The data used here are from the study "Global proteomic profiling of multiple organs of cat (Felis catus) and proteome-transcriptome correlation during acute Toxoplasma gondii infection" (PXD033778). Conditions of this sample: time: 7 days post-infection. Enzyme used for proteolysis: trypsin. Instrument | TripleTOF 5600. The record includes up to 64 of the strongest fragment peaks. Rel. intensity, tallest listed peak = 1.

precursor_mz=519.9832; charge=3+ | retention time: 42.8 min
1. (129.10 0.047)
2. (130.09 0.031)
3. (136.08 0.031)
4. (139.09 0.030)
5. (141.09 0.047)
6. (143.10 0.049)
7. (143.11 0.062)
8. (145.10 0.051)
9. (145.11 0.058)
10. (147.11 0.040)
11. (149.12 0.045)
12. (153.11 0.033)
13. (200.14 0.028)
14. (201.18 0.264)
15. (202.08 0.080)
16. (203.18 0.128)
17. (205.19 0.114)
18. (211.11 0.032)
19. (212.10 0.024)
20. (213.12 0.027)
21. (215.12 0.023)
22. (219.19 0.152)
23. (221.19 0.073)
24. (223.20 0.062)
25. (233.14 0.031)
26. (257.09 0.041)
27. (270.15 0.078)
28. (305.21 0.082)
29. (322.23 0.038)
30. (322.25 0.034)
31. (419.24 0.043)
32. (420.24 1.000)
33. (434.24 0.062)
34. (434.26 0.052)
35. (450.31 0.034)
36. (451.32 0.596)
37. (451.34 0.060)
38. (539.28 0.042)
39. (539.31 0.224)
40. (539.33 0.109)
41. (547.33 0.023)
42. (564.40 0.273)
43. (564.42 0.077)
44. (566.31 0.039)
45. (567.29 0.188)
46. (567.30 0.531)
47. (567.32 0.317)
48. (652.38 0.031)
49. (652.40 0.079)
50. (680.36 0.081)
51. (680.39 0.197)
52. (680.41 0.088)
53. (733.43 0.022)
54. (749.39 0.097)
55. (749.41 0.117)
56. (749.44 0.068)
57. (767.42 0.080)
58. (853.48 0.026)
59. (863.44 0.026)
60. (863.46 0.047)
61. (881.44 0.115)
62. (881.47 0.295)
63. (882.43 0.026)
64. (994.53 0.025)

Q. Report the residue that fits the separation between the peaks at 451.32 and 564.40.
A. Taking the difference yields 113.08, in agreement with leucine or isoleucine (L/I), residue mass 113.08.

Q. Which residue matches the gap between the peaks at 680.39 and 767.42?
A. The gap is 87.03, which matches serine (S), residue mass 87.03.

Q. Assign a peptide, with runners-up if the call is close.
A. (+304.21)-DFISNLLK(+304.21) [0.95]; (+304.21)-DFLSNLLK(+304.21) [0.05]
Leucine and isoleucine cannot be told apart here.

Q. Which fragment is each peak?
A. 202.08: int(SN); 305.21: intact tag; 420.24: b1; 451.32: y1; 564.40: y2; 567.30: b2; 652.40: a3; 680.39: b3; 749.41: b4-H2O; 767.42: b4; 863.46: b5-H2O; 881.47: b5

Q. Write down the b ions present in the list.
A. b1, b2, b3, b4 and b5.

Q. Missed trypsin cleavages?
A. Zero.

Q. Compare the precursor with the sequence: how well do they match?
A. Against the calculated m/z of 519.9869, the error is -7.0 ppm.